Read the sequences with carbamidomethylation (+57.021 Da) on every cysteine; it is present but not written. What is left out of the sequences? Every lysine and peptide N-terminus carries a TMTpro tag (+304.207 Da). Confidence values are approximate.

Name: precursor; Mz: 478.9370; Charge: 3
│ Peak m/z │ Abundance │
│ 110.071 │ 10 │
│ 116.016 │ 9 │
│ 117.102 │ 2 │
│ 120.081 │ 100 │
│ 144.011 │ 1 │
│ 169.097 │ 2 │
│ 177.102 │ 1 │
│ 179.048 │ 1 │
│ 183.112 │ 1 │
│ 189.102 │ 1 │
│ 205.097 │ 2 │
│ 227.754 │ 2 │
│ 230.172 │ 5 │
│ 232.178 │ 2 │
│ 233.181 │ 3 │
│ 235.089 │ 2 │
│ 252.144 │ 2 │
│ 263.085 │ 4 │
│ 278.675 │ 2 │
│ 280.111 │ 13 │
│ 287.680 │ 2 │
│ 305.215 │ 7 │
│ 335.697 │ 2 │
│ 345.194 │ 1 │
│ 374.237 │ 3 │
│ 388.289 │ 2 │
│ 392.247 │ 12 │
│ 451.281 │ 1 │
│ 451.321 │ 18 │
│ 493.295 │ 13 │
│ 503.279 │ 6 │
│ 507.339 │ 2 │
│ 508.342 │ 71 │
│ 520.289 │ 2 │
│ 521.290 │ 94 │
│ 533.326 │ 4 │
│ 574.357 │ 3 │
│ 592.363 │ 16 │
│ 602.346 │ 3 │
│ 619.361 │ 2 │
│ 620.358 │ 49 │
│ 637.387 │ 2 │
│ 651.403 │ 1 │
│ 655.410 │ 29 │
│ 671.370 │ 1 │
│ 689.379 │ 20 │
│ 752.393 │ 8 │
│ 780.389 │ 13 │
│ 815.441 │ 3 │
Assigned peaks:
- y1, 451.321
- y2, 508.342
- y3, 655.410
- y4, 815.441
- b1, 392.247
- b2, 521.290
- b3, 620.358
- b4, 780.389
- b2-H2O, 503.279
- b3-H2O, 602.346
- a2, 493.295
- a3, 592.363
- a4, 752.393
- int FG-CO, 177.102
- int FG, 205.097
- imm(F), 120.081
- tag ion, 305.215
Best hit: SEVCFGK
ID confidence: 0.99
Alternative assignments: none found
Chemical formula: C51[13C]14H105N11[15N]4O18S
Calculated monoisotopic mass: 1433.7834 Da
Error: +4.0 ppm
Explained intensity: 80%
Species: Homo sapiens
Order not shown by the fragments: none

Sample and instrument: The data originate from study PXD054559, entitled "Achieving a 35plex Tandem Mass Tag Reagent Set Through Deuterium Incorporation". Sampled organism(s): Homo sapiens. Sample details: material: cells. Cleaved with trypsin. MS2 fragmentation method: HCD.